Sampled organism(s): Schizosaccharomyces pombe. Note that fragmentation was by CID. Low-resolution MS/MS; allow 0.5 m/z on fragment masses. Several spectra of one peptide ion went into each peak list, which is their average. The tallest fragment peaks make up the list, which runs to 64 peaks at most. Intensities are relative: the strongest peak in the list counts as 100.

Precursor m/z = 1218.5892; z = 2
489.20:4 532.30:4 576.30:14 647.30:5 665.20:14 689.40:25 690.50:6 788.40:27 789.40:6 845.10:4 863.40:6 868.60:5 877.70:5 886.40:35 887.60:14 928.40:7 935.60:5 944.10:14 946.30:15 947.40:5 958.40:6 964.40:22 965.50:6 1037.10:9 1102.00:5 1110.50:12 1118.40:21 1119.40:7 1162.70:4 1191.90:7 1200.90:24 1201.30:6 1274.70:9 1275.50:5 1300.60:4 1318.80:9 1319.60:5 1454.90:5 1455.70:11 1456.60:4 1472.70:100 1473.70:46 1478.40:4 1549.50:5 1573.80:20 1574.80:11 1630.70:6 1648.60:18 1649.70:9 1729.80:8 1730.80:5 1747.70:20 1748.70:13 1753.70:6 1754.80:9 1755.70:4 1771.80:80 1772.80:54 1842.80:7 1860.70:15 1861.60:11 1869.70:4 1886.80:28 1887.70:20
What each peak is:
- 489.20: y4
- 576.30: y5
- 689.40: y6
- 788.40: y7
- 958.40: y9
- 1118.40: y10
- 1274.70: y12
- 1472.70: y14
- 1573.80: y15
- 1771.80: y17
- 886.40: y17^2
- 1886.80: y18
- 944.10: y18^2
- 1037.10: y20^2
- 1110.50: y21^2
- 665.20: b6
- 863.40: b8
- 964.40: b9
- 1162.70: b11
- 1318.80: b13
- 1478.40: b14
- 1549.50: b15
- 1648.60: b16
- 1747.70: b17
- 1860.70: b18
- 1455.70: y14-NH3
- 1753.70: y17-H2O
- 1754.80: y17-NH3
- 1869.70: y18-NH3
- 532.30: b5-H2O
- 647.30: b6-H2O
- 946.30: b9-H2O
- 1201.30: b12-H2O
- 1300.60: b13-H2O
- 1630.70: b16-H2O
- 1729.80: b17-H2O
- 1842.80: b18-H2O
- 690.50: y6 iso1
- 789.40: y7 iso1
- 947.40: b9-H2O iso1
- 965.50: b9 iso1
- 1119.40: y10 iso1
- 1275.50: y12 iso1
- 1456.60: y14-NH3 iso1
- 1473.70: y14 iso1
- 1574.80: y15 iso1
- 1649.70: b16 iso1
- 1730.80: b17-H2O iso1
- 1748.70: b17 iso1
- 1755.70: y17-NH3 iso1
- 1772.80: y17 iso1
- 1861.60: b18 iso1
- 1887.70: y18 iso1
Candidate: SEFSVDPTTPTGVC[+57.0215]AVVLSNNNK
Assignment confidence: 99%
Close rivals: none
Modifications: carbamidomethylation on C14
Molecular formula: C103H166N28O38S
Protein: Adenosine kinase (ado1, P78825)
Protein positions: 101-123
Taxon: Schizosaccharomyces pombe
Order not shown by the fragments: S1-E2, S4-V5, P7-T8, P10-T11, G12-V13, N20-K23